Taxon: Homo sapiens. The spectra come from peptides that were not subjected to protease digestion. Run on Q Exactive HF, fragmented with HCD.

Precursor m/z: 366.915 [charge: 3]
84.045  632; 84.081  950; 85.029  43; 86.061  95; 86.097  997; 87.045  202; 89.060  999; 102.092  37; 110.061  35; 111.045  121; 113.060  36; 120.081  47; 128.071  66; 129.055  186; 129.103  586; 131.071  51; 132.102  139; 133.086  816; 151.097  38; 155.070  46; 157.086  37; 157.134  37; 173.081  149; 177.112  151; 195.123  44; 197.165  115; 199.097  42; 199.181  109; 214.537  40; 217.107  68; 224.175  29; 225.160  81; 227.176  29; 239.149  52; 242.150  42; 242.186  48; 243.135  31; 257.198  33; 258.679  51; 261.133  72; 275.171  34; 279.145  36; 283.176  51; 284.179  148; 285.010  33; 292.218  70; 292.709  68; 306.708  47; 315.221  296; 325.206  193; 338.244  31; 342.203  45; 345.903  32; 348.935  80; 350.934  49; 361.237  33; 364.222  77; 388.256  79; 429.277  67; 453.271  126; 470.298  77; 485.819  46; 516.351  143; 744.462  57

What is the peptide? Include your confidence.
KLLDLKKQL (confidence 0.99)

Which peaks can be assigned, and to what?
132.102 (y1); 388.256 (y3); 516.351 (y4); 258.679 (y4^2); 315.221 (y5^2); 744.462 (y6); 429.277 (y7^2); 485.819 (y8^2); 242.186 (b2); 470.298 (b4); 242.150 (y2-H2O); 243.135 (y2-NH3); 306.708 (y5-NH3^2); 364.222 (y6-NH3^2); 224.175 (b2-H2O); 225.160 (b2-NH3); 338.244 (b3-NH3); 453.271 (b4-NH3); 361.237 (parent-NH3^3); 342.203 (int(LLD)); 84.045 (imm. Q-NH3); 84.081 (imm. K-NH3); 86.097 (imm. L/I)

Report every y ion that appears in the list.
y1, y3, y4, y5, y6, y7 and y8.